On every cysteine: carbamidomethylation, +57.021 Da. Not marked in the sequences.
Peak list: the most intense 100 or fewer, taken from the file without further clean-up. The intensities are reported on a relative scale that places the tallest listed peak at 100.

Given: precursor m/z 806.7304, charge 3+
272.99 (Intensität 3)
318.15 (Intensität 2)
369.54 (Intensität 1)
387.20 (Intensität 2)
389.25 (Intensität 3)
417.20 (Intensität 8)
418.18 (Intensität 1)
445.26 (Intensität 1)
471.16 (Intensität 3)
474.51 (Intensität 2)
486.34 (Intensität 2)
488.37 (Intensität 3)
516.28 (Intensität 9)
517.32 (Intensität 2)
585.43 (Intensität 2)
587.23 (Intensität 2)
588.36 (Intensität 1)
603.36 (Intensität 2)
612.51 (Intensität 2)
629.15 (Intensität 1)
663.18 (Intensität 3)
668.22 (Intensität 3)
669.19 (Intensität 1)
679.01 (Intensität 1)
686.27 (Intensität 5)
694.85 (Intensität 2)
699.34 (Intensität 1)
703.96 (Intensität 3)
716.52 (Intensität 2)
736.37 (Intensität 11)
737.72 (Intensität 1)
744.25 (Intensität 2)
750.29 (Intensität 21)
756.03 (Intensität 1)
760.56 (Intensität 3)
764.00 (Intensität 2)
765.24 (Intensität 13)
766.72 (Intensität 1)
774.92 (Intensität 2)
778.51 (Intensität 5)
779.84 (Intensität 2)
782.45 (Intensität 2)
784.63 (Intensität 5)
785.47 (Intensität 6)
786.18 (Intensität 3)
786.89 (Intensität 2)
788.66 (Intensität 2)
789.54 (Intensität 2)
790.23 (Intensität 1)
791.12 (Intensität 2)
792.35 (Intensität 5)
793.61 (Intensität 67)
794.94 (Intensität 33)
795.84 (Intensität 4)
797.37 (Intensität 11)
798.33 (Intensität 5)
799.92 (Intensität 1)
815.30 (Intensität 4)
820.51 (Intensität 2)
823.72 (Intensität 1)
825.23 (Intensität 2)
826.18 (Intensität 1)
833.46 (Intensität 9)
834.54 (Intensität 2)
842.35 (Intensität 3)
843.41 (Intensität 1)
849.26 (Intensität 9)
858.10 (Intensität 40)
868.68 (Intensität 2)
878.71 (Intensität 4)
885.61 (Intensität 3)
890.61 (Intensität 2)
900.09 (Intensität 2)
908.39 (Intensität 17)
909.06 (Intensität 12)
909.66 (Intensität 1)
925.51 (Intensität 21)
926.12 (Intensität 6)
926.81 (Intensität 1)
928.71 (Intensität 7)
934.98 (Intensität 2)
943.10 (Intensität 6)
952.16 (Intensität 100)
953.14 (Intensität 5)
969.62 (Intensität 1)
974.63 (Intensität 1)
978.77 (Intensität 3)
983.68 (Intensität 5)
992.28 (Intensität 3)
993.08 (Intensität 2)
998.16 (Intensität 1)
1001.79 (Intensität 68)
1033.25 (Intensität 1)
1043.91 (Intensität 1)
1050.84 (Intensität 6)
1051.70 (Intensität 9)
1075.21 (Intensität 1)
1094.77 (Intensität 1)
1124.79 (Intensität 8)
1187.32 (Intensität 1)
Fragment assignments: y7 at 797.37, y13^2+ at 736.37, y14^2+ +G at 765.24, y15^2+ +G at 793.61, y16^2+ +E at 858.10, y17^2+ +T at 908.39, y18^2+ +S at 952.16, y19^2+ +V at 1001.79, y21^2+ +FV at 1124.79, y21^3+ at 750.29, b4 at 417.20, b5 +V at 516.28, b6 +S at 603.36, b8 +TE at 833.46, b7-H2O at 686.27, y16-H2O^2+ or y16-NH3^2+ at 849.26, b4 iso1 at 418.18, b5 iso1 at 517.32, y7 iso1 at 798.33, b8 iso1 at 834.54
Top hit: VAFVVSTEGGM[+15.9949]DIEAVAHDTPEK
Estimated confidence: fairly confident
Mods: oxidation on M11
Formula: C104H164N26O38S
Error: +11.3 ppm
Share of listed intensity explained: 61%
Cleavages seen: 9 of 22
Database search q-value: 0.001
Protein's organism: Rhizobium johnstonii

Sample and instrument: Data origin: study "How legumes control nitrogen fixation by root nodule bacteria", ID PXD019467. The sample material stems from Rhizobium johnstonii 3841. Experimental condition: strain: 3841; material: bacterial cells (nodule bacteroids mixed with free-living cells); mix: unlabelled pea nodule bacteroids vs 15N-labelled free-living cells (AMS with succinate). Proteins were subjected to digestion with trypsin. Measured on LTQ Orbitrap (CID). Fragment masses are of low resolution, good to about 0.5 m/z.